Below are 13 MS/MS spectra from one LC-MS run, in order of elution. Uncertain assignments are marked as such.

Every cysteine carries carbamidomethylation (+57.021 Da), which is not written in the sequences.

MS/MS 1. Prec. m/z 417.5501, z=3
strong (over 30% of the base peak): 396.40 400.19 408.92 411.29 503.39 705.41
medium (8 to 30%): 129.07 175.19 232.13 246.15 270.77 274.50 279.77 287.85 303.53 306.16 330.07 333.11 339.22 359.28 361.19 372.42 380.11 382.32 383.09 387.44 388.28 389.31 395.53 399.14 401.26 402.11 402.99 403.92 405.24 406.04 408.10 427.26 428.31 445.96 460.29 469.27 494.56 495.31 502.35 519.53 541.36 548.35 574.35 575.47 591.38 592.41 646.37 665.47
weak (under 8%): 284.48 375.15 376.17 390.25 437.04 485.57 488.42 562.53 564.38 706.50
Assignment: YRVEENVDVK - fairly high, 95%
Elemental formula: C54H87N15O19
Mass error: -1.4 ppm
Cleavages seen: 5 of 9
Assignments: 129.07 [y(1)-18]; 246.15 [y(2)]; 287.85 [y(5)^2]; 339.22 [b(5)^2]; 361.19 [y(3)]; 396.40 [b(6)^2]; 445.96 [b(7)^2]; 460.29 [y(4)]; 503.39 [b(8)^2]; 548.35 [b(4)]; 574.35 [y(5)]

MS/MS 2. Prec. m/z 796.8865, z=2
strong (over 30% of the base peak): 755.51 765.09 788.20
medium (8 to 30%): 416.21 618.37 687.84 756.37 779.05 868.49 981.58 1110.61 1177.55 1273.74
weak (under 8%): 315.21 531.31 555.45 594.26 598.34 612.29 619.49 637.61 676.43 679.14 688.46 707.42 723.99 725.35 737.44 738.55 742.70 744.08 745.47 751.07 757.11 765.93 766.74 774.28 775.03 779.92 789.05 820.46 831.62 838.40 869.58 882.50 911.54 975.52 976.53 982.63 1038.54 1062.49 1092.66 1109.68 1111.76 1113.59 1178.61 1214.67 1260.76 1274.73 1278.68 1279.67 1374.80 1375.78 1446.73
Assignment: M[Oxidation]ATYEILHSDTPAK - high, 99%
Elemental formula: C69H109N17O24S
Mass error: +2.0 ppm
Cleavages seen: 11 of 13
Assignments: 315.21 [y(3)]; 416.21 [y(4)]; 531.31 [y(5)]; 594.26 [b(5)-18]; 612.29 [b(5)]; 618.37 [y(6)]; 619.49 [y(6) iso1]; 687.84 [y(12)^2]; 707.42 [b(6)-18]; 725.35 [b(6)]; 737.44 [y(7)-18]; 755.51 [y(7)]; 756.37 [y(7) iso1]; 788.20 [prec-18^2]; 820.46 [b(7)-18]; 838.40 [b(7)]; 868.49 [y(8)]; 869.58 [y(8) iso1]; 975.52 [b(8)]; 976.53 [b(8) iso1]; 981.58 [y(9)]; 982.63 [y(9) iso1]; 1062.49 [b(9)]; 1092.66 [y(10)-18]; 1110.61 [y(10)]; 1111.76 [y(10) iso1]; 1177.55 [b(10)]; 1178.61 [b(10) iso1]; 1273.74 [y(11)]; 1274.73 [y(11) iso1]; 1278.68 [b(11)]; 1279.67 [b(11) iso1]; 1374.80 [y(12)]; 1446.73 [b(13)]

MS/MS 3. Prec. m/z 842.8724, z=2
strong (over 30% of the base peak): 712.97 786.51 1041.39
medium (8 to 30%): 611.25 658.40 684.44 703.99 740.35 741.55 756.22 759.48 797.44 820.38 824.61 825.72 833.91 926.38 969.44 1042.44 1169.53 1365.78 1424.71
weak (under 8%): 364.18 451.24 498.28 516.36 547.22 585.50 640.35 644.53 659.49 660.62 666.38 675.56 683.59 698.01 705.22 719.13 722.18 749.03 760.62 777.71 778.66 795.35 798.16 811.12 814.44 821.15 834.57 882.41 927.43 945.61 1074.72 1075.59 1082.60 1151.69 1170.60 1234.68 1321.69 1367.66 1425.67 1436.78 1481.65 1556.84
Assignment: IFGPTKDWECSCGK - fairly high, 90%
Elemental formula: C73H109N19O23S2
Mass error: -4.9 ppm
Cleavages seen: 11 of 13
Assignments: 364.18 [y(3)]; 451.24 [y(4)]; 498.28 [b(5)-18]; 516.36 [b(5)]; 585.50 [y(9)^2]; 611.25 [y(5)]; 644.53 [b(6)]; 684.44 [y(11)^2]; 703.99 [y(12)-18^2]; 712.97 [y(12)^2]; 740.35 [y(6)]; 759.48 [b(7)]; 760.62 [b(7) iso1]; 786.51 [y(13)^2]; 833.91 [prec-18^2]; 926.38 [y(7)]; 945.61 [b(8)]; 1041.39 [y(8)]; 1042.44 [y(8) iso1]; 1074.72 [b(9)]; 1075.59 [b(9) iso1]; 1169.53 [y(9)]; 1170.60 [y(9) iso1]; 1234.68 [b(10)]; 1321.69 [b(11)]; 1367.66 [y(11)]; 1424.71 [y(12)]; 1425.67 [y(12) iso1]; 1481.65 [b(12)]

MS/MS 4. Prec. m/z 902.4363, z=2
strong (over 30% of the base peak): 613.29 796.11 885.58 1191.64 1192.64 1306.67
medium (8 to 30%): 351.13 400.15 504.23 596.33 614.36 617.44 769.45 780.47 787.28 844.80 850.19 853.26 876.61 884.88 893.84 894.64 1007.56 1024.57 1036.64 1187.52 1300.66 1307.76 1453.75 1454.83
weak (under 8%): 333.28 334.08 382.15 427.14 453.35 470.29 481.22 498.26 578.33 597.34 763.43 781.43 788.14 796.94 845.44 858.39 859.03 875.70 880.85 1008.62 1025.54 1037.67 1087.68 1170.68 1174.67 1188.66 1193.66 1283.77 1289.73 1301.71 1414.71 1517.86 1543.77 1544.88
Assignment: VNHFDPSNIYINENK - high, 99%
Elemental formula: C80H118N22O26
Mass error: -0.4 ppm
Cleavages seen: 11 of 14
Assignments: 333.28 [b(3)-18]; 334.08 [b(3)-17]; 351.13 [b(3)]; 470.29 [a(4)]; 481.22 [b(4)-17]; 498.26 [b(4)]; 504.23 [y(4)]; 596.33 [b(5)-17]; 597.34 [b(5)-17 iso1]; 613.29 [b(5)]; 614.36 [b(5) iso1]; 617.44 [y(5)]; 763.43 [y(6)-17]; 769.45 [a(7)]; 780.47 [y(6)]; 781.43 [y(6) iso1]; 796.11 [y(13)^2]; 853.26 [y(14)^2]; 1007.56 [y(8)]; 1008.62 [y(8) iso1]; 1024.57 [b(9)]; 1025.54 [b(9) iso1]; 1170.68 [b(10)-17]; 1174.67 [y(10)-17]; 1187.52 [b(10)]; 1188.66 [b(10) iso1]; 1191.64 [y(10)]; 1192.64 [y(10) iso1]; 1283.77 [b(11)-17]; 1289.73 [y(11)-17]; 1300.66 [b(11)]; 1301.71 [b(11) iso1]; 1306.67 [y(11)]; 1307.76 [y(11) iso1]; 1414.71 [b(12)]; 1453.75 [y(12)]; 1454.83 [y(12) iso1]; 1543.77 [b(13)]; 1544.88 [b(13) iso1]

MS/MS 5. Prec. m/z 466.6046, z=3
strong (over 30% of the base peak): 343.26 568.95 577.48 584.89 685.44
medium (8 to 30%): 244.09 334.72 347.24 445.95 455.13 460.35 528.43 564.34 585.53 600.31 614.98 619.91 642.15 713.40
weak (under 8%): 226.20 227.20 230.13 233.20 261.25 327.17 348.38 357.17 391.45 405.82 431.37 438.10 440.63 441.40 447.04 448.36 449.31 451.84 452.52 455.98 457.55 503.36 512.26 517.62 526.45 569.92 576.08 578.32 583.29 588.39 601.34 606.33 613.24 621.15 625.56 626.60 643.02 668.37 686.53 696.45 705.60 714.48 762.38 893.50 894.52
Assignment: NDLKEIPQLVTK - high, 99%
Elemental formula: C62H108N16O20
Mass error: -0.4 ppm
Cleavages seen: 8 of 11
Assignments: 343.26 [y(6)^2 or b(3)]; 347.24 [y(3)]; 357.17 [b(6)^2]; 405.82 [b(7)^2]; 460.35 [y(4)]; 526.45 [b(9)^2]; 528.43 [y(9)^2]; 583.29 [b(5)-17]; 584.89 [y(10)^2]; 588.39 [y(5)]; 600.31 [b(5)]; 601.34 [b(5) iso1]; 642.15 [y(11)^2]; 685.44 [y(6)]; 686.53 [y(6) iso1]; 713.40 [b(6)]; 714.48 [b(6) iso1]

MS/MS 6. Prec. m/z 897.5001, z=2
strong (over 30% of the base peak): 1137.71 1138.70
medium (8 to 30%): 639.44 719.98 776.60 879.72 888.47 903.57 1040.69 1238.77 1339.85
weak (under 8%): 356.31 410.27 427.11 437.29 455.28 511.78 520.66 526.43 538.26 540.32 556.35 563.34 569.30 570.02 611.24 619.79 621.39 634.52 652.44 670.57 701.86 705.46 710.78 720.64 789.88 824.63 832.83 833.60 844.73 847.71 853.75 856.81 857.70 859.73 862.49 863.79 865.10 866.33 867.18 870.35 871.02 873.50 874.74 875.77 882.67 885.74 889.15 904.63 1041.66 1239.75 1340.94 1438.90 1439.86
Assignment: EIIVTTPHPTAAFVAAR - high, 99%
Elemental formula: C82H132N22O23
Mass error: +1.2 ppm
Cleavages seen: 8 of 16
Assignments: 356.31 [b(3)]; 437.29 [b(4)-18]; 455.28 [b(4)]; 556.35 [b(5)]; 639.44 [b(6)-18]; 670.57 [y(13)^2]; 705.46 [y(7)]; 719.98 [y(14)^2]; 776.60 [y(15)^2]; 873.50 [b(8)-18]; 888.47 [prec-18^2]; 903.57 [y(9)]; 904.63 [y(9) iso1]; 1040.69 [y(10)]; 1041.66 [y(10) iso1]; 1137.71 [y(11)]; 1138.70 [y(11) iso1]; 1238.77 [y(12)]; 1239.75 [y(12) iso1]; 1339.85 [y(13)]; 1340.94 [y(13) iso1]; 1438.90 [y(14)]; 1439.86 [y(14) iso1]

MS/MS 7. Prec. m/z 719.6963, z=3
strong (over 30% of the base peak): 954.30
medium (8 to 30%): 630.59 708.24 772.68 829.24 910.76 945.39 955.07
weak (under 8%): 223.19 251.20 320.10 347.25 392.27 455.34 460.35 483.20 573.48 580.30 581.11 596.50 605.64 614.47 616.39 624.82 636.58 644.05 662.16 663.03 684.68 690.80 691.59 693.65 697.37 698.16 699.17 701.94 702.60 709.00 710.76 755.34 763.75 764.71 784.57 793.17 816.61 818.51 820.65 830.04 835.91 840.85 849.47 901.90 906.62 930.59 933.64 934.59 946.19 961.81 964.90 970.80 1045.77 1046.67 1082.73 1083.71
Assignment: SYSYLQEKLDNNEIIEAK - high, 99%
Elemental formula: C95H149N23O34
Mass error: +1.5 ppm
Cleavages seen: 13 of 17
Assignments: 223.19 [a(2)]; 251.20 [b(2)]; 460.35 [y(4)]; 483.20 [b(4)-18]; 573.48 [y(5)]; 630.59 [y(16)-18^3]; 644.05 [y(11)^2]; 702.60 [y(6)]; 708.24 [y(12)^2]; 772.68 [y(13)^2]; 793.17 [b(13)^2]; 816.61 [y(7)]; 829.24 [y(14)^2]; 910.76 [y(15)^2]; 930.59 [y(8)]; 945.39 [y(16)-18^2 or y(16)-17^2]; 954.30 [y(16)^2]; 970.80 [b(16)^2]; 1045.77 [y(9)]

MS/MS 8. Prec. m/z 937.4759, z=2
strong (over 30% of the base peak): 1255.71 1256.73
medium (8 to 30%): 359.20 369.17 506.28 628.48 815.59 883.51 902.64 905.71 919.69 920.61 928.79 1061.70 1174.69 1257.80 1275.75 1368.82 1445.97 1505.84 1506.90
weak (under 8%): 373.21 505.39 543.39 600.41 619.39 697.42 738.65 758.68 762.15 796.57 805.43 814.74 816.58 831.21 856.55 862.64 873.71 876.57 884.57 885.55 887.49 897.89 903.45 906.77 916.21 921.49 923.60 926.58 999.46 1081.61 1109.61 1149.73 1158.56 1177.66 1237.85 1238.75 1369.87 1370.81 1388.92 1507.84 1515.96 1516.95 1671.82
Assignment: NMLFIPFKGENVDGHR - high, 99%
Elemental formula: C84H128N24O23S
Mass error: +3.6 ppm
Cleavages seen: 7 of 15
Assignments: 359.20 [b(3)]; 369.17 [y(3)]; 506.28 [b(4)]; 619.39 [b(5)]; 628.48 [y(11)^2]; 697.42 [y(6)]; 758.68 [y(13)^2]; 883.51 [y(8)]; 884.57 [y(8) iso1]; 928.79 [prec-18^2]; 1149.73 [a(10)]; 1158.56 [y(10)]; 1177.66 [b(10)]; 1238.75 [y(11)-17]; 1255.71 [y(11)]; 1256.73 [y(11) iso1]; 1368.82 [y(12)]; 1369.87 [y(12) iso1]; 1505.84 [b(13)]; 1506.90 [b(13) iso1]; 1515.96 [y(13)]; 1516.95 [y(13) iso1]

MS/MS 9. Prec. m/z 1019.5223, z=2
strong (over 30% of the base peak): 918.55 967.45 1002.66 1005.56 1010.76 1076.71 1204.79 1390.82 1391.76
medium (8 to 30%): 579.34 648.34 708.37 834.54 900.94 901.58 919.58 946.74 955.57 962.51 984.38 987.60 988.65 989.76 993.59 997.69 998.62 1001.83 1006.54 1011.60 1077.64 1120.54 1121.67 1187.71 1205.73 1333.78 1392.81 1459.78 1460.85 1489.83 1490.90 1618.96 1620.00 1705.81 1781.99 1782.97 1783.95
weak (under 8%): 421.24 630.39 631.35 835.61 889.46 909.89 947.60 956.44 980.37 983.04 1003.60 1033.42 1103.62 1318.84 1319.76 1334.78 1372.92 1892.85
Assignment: KQYEVGEQASPIEFVTGR - fairly high, 90%
Elemental formula: C90H140N24O30
Mass error: +6.5 ppm
Cleavages seen: 13 of 17
Assignments: 579.34 [y(5)]; 630.39 [b(5)-18]; 648.34 [b(5)]; 708.37 [y(6)]; 834.54 [b(7)]; 835.61 [b(7) iso1]; 901.58 [y(8)-17]; 918.55 [y(8)]; 919.58 [y(8) iso1]; 946.74 [y(17)-18^2]; 955.57 [y(17)^2]; 962.51 [b(8)]; 987.60 [y(9)-18]; 988.65 [y(9)-17]; 1005.56 [y(9)]; 1006.54 [y(9) iso1]; 1010.76 [prec-18^2]; 1033.42 [b(9)]; 1076.71 [y(10)]; 1077.64 [y(10) iso1]; 1103.62 [b(10)-17]; 1120.54 [b(10)]; 1121.67 [b(10) iso1]; 1187.71 [y(11)-17]; 1204.79 [y(11)]; 1205.73 [y(11) iso1]; 1333.78 [y(12)]; 1334.78 [y(12) iso1]; 1372.92 [y(13)-18]; 1390.82 [y(13)]; 1391.76 [y(13) iso1]; 1459.78 [b(13)]; 1460.85 [b(13) iso1]; 1489.83 [y(14)]; 1490.90 [y(14) iso1]; 1618.96 [y(15)]; 1620.00 [y(15) iso1]; 1705.81 [b(15)]; 1781.99 [y(16)]; 1782.97 [y(16) iso1]; 1892.85 [y(17)-17]

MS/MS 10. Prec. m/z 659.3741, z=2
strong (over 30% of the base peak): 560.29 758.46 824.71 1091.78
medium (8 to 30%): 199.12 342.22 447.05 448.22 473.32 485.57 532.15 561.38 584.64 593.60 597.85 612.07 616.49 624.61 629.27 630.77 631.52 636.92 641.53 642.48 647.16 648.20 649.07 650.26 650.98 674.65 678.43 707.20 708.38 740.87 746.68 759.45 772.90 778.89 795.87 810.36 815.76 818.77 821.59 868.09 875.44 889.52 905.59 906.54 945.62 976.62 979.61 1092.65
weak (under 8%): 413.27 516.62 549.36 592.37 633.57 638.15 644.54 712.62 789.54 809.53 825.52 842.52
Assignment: ILDAFPNVTSIK - fairly high, 90%
Elemental formula: C61H100N14O18
Mass error: -0.3 ppm
Cleavages seen: 4 of 11
Assignments: 199.12 [a(2)]; 342.22 [b(3)]; 413.27 [b(4)]; 560.29 [b(5)]; 561.38 [b(5) iso1]; 644.54 [y(6)-17]; 650.26 [prec-18^2]; 758.46 [y(7)]; 759.45 [y(7) iso1]; 842.52 [a(8)]; 905.59 [y(8)]; 906.54 [y(8) iso1]; 976.62 [y(9)]; 1091.78 [y(10)]; 1092.65 [y(10) iso1]

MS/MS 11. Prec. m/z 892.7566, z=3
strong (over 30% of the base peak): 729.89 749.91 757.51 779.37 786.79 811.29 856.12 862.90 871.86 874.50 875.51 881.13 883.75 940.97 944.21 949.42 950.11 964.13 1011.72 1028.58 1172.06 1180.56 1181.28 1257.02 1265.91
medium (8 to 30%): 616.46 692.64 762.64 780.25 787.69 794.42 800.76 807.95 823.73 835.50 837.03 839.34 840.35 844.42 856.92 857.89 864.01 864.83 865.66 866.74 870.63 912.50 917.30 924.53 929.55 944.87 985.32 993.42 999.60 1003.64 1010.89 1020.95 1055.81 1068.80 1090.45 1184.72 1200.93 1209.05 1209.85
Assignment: QQLNSTADAVQEQDQQLSNNFGLQ - low, 60% or other - low, 40%
Assignments: 779.37 [y(7)]; 780.25 [y(7) iso1]; 840.35 [b(8)-18]; 912.50 [b(9)-17]; 929.55 [b(9)]; 949.42 [b(17)^2]; 1028.58 [b(10)]; 1180.56 [b(21)^2]; 1209.05 [b(22)^2]; 1265.91 [b(23)^2]

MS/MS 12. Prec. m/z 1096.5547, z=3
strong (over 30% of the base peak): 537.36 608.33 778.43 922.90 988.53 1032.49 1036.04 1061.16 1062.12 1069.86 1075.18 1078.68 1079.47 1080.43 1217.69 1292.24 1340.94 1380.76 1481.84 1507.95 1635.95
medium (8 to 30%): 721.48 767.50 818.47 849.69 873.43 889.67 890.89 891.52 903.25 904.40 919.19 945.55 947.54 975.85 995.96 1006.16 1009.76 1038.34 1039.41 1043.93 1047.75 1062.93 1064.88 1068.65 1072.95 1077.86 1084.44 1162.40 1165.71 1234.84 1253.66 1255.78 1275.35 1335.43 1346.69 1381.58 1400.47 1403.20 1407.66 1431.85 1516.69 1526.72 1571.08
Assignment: LFTYKNPTLSQTIQGNTYDNPIGLAAGFDK - high, 99%
Elemental formula: C149H227N37O47
Mass error: -2.7 ppm
Cleavages seen: 15 of 29
Assignments: 537.36 [y(5)]; 608.33 [y(6)]; 721.48 [y(7)]; 767.50 [b(6)]; 778.43 [y(8)]; 890.89 [y(17)^2]; 891.52 [y(9)]; 904.40 [b(16)^2]; 945.55 [b(17)-18^2]; 947.54 [y(18)^2 or b(8)-18]; 988.53 [y(10)]; 1036.04 [b(18)^2]; 1078.68 [b(9)]; 1162.40 [y(22)^2]; 1165.71 [b(10)]; 1217.69 [y(12)]; 1255.78 [b(22)^2]; 1275.35 [b(23)-18^2]; 1340.94 [b(24)^2]; 1380.76 [y(13)]; 1381.58 [y(13) iso1]; 1481.84 [y(14)]; 1507.95 [b(13)]; 1635.95 [b(14)]

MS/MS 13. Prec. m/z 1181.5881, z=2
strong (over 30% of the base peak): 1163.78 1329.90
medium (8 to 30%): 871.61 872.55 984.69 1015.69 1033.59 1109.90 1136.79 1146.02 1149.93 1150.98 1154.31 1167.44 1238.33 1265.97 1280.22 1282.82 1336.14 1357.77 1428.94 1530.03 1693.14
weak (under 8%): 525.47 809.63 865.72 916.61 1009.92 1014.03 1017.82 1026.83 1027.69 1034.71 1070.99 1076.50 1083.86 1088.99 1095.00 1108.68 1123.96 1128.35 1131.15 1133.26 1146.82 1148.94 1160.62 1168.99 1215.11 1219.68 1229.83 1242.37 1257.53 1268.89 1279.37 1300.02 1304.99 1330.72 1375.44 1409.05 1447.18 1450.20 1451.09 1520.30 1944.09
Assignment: VGGELDVYTVPELEEVLTPM[Oxidation]R - fairly high, 90%
Elemental formula: C104H168N24O36S
Mass error: -6.7 ppm
Cleavages seen: 5 of 20
Assignments: 916.61 [b(9)-18]; 1015.69 [b(10)-18]; 1033.59 [b(10)]; 1034.71 [b(10) iso1]; 1329.90 [y(11)]; 1330.72 [y(11) iso1]; 1428.94 [y(12)]; 1530.03 [y(13)]; 1693.14 [y(14)]; 1944.09 [b(18)]

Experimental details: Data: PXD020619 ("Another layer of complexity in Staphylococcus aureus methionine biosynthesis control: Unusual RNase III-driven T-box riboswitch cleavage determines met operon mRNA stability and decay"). The sample was prepared from Staphylococcus aureus subsp. aureus str. Newman. Glass-bead lysis, TCEP reduction, iodoacetamide alkylation, tryptic in-solution digest, C18 ZipTip desalting; nanoLC (20 cm C18, 180 min acetonitrile gradient) on Orbitrap Elite/Velos Pro, full scan at 60,000 resolution, top-20 CID MS/MS in ion trap. Conditions of this sample: strain: Newman; material: cells; medium: chemically defined medium without methionine; treatment: methionine addition after methionine deprivation; dose: 10 mM methionine; time: 60 min after methionine addition; method: Orbitrap Elite, label-free. Enzyme: trypsin. The technique used to fragment the peptides was CID. Fragment tolerance: 0.5 m/z.